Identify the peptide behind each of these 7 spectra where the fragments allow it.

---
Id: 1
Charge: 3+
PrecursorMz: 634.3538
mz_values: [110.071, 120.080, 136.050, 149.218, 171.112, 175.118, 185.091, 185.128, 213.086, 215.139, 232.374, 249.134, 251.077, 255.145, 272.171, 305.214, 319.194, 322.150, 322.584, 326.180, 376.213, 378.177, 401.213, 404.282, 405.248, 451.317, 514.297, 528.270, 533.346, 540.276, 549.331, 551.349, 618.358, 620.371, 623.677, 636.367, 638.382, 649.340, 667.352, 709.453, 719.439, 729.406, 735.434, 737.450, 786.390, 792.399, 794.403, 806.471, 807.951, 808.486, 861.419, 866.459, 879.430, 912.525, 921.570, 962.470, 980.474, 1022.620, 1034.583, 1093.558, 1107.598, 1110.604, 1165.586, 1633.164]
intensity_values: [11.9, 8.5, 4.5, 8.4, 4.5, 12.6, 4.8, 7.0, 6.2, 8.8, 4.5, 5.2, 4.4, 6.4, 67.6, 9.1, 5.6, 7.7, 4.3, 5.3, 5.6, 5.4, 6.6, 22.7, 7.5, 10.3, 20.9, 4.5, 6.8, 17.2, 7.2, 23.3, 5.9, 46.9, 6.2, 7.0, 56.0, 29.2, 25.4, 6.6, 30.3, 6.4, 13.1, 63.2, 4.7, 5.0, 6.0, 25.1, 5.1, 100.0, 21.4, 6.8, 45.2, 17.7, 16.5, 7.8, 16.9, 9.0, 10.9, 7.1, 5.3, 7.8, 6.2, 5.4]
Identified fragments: 110.071 [imm H] | 120.080 [imm F] | 171.112 [VA internal] | 175.118 [y1] | 185.091 [PD-CO internal] | 185.128 [AI internal] | 213.086 [PD internal] | 215.139 [IT internal] | 255.145 [y2-NH3] | 272.171 [y2] | 305.214 [whole tag] | 401.213 [y3] | 404.282 [b1] | 514.297 [y4] | 551.349 [b2] | 620.371 [b3-H2O] | 638.382 [b3] | 649.340 [y5-H2O] | 667.352 [y5] | 709.453 [a4] | 719.439 [b4-H2O] | 737.450 [b4] | 808.486 [b5] | 861.419 [y7-H2O] | 879.430 [y7] | 921.570 [b6] | 962.470 [y8-H2O] | 980.474 [y8] | 1022.620 [b7] | 1093.558 [y9]
Possible identities:
#1 [TMTpro]-VFSVAITPDH[Oxidation]LEPR (confidence 0.70)
#2 something else (confidence 0.30)

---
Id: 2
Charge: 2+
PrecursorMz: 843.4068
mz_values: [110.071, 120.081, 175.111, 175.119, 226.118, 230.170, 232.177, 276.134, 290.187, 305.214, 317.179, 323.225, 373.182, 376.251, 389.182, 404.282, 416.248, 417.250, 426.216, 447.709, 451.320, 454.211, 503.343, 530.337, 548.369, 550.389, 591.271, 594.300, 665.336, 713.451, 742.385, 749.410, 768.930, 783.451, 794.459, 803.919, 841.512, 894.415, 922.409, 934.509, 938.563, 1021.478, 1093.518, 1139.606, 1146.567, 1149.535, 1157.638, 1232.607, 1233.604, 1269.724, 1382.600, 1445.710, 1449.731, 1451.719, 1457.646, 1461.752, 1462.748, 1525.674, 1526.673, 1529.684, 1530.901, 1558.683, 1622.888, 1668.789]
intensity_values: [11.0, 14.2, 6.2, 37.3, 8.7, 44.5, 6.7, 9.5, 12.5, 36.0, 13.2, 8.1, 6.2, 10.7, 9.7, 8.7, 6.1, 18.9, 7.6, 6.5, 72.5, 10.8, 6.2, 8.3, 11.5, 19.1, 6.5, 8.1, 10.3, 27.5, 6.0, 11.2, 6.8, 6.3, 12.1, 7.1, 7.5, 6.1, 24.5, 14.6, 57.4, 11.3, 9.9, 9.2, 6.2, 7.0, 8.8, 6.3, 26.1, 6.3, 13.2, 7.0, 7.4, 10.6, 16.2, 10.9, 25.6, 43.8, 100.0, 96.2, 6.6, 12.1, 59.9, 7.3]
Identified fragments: 120.081 [imm F] | 175.119 [y1] | 305.214 [whole tag] | 373.182 [y3-NH3] | 426.216 [a1] | 454.211 [b1] | 594.300 [y5] | 665.336 [y6] | 894.415 [a6] | 922.409 [b6] | 934.509 [y9] | 1021.478 [b7] | 1149.535 [b9] | 1232.607 [y12]
Possible identities:
#1 [+304.2071]-C[+45.9877]SNN[-17.0265]GLVAGFQSR (confidence 0.20)
#2 [+304.2071]-C[+45.9877]SN[-17.0265]NGLVAGFQSR (confidence 0.20)
#3 something else (confidence 0.60)
The doubt is over which residue is modified.

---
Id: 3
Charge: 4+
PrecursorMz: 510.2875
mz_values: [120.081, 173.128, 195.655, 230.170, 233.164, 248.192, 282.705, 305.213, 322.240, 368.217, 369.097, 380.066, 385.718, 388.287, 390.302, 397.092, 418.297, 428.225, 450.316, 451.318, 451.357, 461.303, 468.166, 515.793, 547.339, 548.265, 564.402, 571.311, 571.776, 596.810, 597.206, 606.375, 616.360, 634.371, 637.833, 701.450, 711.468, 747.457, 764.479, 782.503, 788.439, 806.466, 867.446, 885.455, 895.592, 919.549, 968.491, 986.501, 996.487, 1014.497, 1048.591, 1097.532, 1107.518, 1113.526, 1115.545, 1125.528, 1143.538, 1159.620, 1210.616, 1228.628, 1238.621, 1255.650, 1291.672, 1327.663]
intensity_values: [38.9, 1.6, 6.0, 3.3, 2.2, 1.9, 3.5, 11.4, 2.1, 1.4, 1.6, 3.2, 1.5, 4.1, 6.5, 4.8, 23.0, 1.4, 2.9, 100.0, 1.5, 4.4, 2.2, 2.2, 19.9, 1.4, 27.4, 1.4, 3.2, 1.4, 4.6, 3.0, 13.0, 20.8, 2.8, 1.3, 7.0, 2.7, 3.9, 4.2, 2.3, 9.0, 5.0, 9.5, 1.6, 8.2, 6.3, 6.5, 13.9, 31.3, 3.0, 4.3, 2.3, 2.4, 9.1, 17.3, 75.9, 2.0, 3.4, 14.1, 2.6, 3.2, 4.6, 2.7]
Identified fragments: 120.081 [imm F] | 282.705 [y2^2] | 305.213 [whole tag] | 390.302 [a1] | 397.092 [NEE[Cation:Al] internal] | 418.297 [b1] | 451.318 [y1] | 515.793 [y6-H2O^2] | 547.339 [b2] | 564.402 [y2] | 606.375 [a3] | 616.360 [b3-H2O] | 634.371 [b3] | 637.833 [y8-NH3^2] | 711.468 [y3] | 747.457 [b4] | 782.503 [y4] | 895.592 [y5] | 1048.591 [y6] | 1115.545 [a7] | 1125.528 [b7-H2O] | 1143.538 [b7] | 1159.620 [y7-H2O] | 1238.621 [b8-H2O] | 1291.672 [y8] | 1327.663 [b9]
Possible identities:
#1 [TMTpro]-IESLNEEIAFLK[TMTpro] and an aluminium ion in place of three protons (+23.958 Da), position not fixed by the fragments (confidence 0.90)

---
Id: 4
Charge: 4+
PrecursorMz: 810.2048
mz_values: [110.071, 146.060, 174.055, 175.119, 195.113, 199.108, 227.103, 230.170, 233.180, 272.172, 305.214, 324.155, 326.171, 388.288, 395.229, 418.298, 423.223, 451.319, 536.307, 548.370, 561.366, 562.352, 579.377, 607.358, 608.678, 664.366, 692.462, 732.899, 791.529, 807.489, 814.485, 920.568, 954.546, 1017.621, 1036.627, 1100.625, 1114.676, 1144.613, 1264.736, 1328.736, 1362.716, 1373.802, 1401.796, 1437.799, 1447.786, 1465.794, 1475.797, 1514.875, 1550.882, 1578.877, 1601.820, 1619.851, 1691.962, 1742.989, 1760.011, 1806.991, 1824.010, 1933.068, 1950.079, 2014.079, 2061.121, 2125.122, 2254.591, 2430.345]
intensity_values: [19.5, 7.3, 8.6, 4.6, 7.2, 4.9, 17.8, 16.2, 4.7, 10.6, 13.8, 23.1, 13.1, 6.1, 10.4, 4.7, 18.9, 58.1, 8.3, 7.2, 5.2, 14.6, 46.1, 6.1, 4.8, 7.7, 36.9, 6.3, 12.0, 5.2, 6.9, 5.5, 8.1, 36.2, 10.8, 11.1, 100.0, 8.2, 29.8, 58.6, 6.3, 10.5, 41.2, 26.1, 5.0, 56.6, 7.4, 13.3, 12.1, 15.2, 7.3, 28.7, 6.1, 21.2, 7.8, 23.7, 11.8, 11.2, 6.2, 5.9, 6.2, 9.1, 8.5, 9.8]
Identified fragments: 110.071 [imm H] | 195.113 [PP internal] | 199.108 [Q[Deamidated]P-CO internal] | 227.103 [Q[Deamidated]P internal] | 305.214 [whole tag] | 324.155 [Q[Deamidated]PP internal] | 326.171 [PEV internal] | 423.223 [PPEV internal] | 451.319 [y1] | 536.307 [PPEVI internal] | 561.366 [y2-H2O] | 562.352 [y2-NH3] | 579.377 [y2] | 607.358 [b5^2] | 664.366 [PPEVIQ internal] | 692.462 [y3] | 791.529 [y4] | 920.568 [y5] | 1017.621 [y6] | 1036.627 [b4-CH4SO] | 1100.625 [b4] | 1114.676 [y7] | 1264.736 [b6-CH4SO] | 1328.736 [b6] | 1401.796 [b7-CH4SO] | 1437.799 [a7] | 1447.786 [b7-H2O] | 1465.794 [b7] | 1514.875 [b8-CH4SO] | 1550.882 [a8] | 1578.877 [b8] | 1691.962 [b9] | 1742.989 [b10-CH4SO] | 1806.991 [b10]
Possible identities:
#1 [TMTpro]-K[TMTpro]TM[Oxidation]DIDHILDWQ[Deamidated]PPEVIQK[TMTpro] with an M+2 precursor (confidence 0.65)
#2 [TMTpro]-K[TMTpro]TM[Oxidation]DIDHILDWQPPEVIQK[TMTpro] with an M+3 precursor (confidence 0.25)
A deamidated peptide is hard to tell from a heavier isotope of the unmodified one.

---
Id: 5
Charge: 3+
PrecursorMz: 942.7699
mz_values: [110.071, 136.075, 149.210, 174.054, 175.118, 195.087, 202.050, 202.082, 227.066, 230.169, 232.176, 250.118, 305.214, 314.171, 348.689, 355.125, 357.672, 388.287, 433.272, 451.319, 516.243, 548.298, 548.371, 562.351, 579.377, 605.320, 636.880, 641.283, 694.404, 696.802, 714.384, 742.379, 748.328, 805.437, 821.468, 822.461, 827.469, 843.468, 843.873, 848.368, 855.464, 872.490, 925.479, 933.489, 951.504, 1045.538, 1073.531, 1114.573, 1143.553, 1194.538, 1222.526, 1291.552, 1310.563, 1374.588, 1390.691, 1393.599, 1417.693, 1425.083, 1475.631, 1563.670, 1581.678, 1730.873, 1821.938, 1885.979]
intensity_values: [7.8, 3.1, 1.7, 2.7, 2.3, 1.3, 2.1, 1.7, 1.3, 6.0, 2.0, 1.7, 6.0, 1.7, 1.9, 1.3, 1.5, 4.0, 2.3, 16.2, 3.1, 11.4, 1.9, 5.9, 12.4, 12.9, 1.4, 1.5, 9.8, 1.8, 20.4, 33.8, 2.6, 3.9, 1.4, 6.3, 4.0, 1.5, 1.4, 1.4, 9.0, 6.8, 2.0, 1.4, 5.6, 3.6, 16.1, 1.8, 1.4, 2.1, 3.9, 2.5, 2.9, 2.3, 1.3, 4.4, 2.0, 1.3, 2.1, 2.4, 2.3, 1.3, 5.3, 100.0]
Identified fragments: 110.071 [imm H] | 136.075 [imm Y] | 195.087 [GH internal] | 202.082 [SN internal] | 305.214 [whole tag] | 433.272 [b1] | 451.319 [y1] | 548.298 [b2] | 562.351 [y2-NH3] | 579.377 [y2] | 605.320 [b3] | 694.404 [y3] | 696.802 [b9-H2O^2] | 714.384 [a4] | 742.379 [b4] | 805.437 [y4-NH3] | 822.461 [y4] | 827.469 [a5] | 855.464 [b5] | 933.489 [y5-H2O] | 951.504 [y5] | 1045.538 [a6] | 1073.531 [b6] | 1114.573 [y6] | 1194.538 [a7] | 1222.526 [b7] | 1291.552 [b8-H2O]
Possible identities:
#1 [+304.2071]-QDGHLW[+31.9898]C[+45.9877]STTSNYEQDQK[+304.2071] (confidence 0.40)
#2 something else (confidence 0.60)

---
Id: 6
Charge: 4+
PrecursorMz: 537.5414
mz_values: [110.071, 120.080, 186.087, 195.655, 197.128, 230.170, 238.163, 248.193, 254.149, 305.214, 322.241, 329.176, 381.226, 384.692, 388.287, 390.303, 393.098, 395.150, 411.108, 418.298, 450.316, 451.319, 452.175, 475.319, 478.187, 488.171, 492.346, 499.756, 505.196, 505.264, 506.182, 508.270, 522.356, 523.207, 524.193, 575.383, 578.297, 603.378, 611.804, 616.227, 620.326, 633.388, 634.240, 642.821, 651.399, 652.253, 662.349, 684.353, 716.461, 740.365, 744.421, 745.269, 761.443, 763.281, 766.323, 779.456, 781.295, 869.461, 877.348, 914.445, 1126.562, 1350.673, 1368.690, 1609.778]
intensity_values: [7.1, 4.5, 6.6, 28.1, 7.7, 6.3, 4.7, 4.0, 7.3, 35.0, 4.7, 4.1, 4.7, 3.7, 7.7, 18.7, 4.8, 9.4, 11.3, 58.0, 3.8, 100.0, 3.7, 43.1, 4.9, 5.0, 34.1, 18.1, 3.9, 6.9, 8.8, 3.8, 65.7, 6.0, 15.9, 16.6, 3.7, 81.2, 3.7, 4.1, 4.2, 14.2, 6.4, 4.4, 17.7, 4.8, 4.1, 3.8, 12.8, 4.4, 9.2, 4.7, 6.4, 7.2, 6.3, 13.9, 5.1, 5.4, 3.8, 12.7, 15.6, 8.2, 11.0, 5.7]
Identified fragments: 186.087 [GQ internal] | 305.214 [whole tag] | 381.226 [y4-H2O^2] | 390.303 [a1] | 393.098 [E[Cation:Al]EQ-H2O internal] | 395.150 [QLE[Cation:Al] internal] | 411.108 [E[Cation:Al]EQ internal] | 418.298 [b1] | 451.319 [y1] | 452.175 [GQLE[Cation:Al] internal] | 475.319 [b2] | 522.356 [y2] | 524.193 [QLE[Cation:Al]E internal] | 575.383 [a3] | 603.378 [b3] | 633.388 [y3-H2O] | 651.399 [y3] | 716.461 [b4] | 761.443 [y4-H2O] | 779.456 [y4] | 869.461 [b5] | 1126.562 [b7] | 1350.673 [b9-H2O] | 1368.690 [b9]
Possible identities:
#1 [TMTpro]-IGQLEEQLEQEAK[TMTpro] and an aluminium ion in place of three protons (+23.958 Da), position not fixed by the fragments (confidence 0.90)

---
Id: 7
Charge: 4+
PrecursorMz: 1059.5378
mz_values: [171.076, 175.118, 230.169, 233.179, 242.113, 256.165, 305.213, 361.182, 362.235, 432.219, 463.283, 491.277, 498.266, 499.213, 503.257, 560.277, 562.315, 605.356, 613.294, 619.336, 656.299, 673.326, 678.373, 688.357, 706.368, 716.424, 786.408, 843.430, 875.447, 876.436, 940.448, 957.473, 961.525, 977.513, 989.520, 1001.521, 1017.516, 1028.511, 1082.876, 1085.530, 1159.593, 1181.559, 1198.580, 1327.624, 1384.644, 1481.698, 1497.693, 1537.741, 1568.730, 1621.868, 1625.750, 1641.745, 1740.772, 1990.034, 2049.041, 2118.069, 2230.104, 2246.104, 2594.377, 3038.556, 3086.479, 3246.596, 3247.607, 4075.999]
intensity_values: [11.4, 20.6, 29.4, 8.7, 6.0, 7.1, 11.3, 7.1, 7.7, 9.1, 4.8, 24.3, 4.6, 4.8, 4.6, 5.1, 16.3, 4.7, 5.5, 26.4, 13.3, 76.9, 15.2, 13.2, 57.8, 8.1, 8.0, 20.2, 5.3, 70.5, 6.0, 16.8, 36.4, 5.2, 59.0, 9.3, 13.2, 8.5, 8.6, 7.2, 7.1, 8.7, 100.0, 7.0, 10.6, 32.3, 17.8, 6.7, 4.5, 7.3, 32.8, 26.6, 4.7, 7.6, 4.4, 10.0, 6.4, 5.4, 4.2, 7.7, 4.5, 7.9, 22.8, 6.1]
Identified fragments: 171.076 [P[Oxidation]G internal] | 175.118 [y1] | 242.113 [P[Oxidation]GA internal] | 305.213 [whole tag] | 361.182 [y3] | 362.235 [b1] | 432.219 [y4] | 463.283 [a2] | 491.277 [b2] | 499.213 [P[Oxidation]GAAGE internal] | 503.257 [y5] | 560.277 [y6] | 562.315 [b3] | 605.356 [DGK[TMTpro] internal] | 619.336 [b4] | 656.299 [y7-NH3] | 673.326 [y7] | 678.373 [a5] | 688.357 [b5-H2O] | 706.368 [b5] | 716.424 [PK[TMTpro]GE internal] | 786.408 [y8] | 843.430 [y9] | 876.436 [b7] | 940.448 [y10-NH3] | 957.473 [y10] | 961.525 [a8] | 989.520 [b8] | 1028.511 [y11] | 1082.876 [y28^3] | 1085.530 [y12] | 1159.593 [b10] | 1181.559 [y13-NH3] | 1198.580 [y13] | 1327.624 [y14] | 1384.644 [y15] | 1497.693 [y16] | 1641.745 [y18] | 1990.034 [b15] | 2118.069 [p^2] | 2246.104 [y21] | 2594.377 [b18] | 3246.596 [y28] | 3247.607 [y28 iso1]
Possible identities:
#1 [TMTpro]-GEAGSP[Oxidation]GIP[Oxidation]GPK[TMTpro]GEDGK[TMTpro]DGSP[Oxidation]GEP[Oxidation]GANGLP[Oxidation]GAAGER (confidence 0.60)
#2 [TMTpro]-GEAGSP[Oxidation]GIP[Oxidation]GP[Oxidation]K[TMTpro]GEDGK[TMTpro]DGSPGEP[Oxidation]GANGLP[Oxidation]GAAGER (confidence 0.10)
#3 something else (confidence 0.30)
The doubt is over which residue is modified.

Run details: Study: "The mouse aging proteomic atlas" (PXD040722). Sample: Mus musculus. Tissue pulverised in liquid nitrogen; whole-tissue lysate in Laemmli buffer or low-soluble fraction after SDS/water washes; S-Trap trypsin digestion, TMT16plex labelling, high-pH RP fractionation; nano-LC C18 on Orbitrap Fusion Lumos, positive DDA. enzyme=trypsin. Source instrument: Orbitrap Fusion Lumos.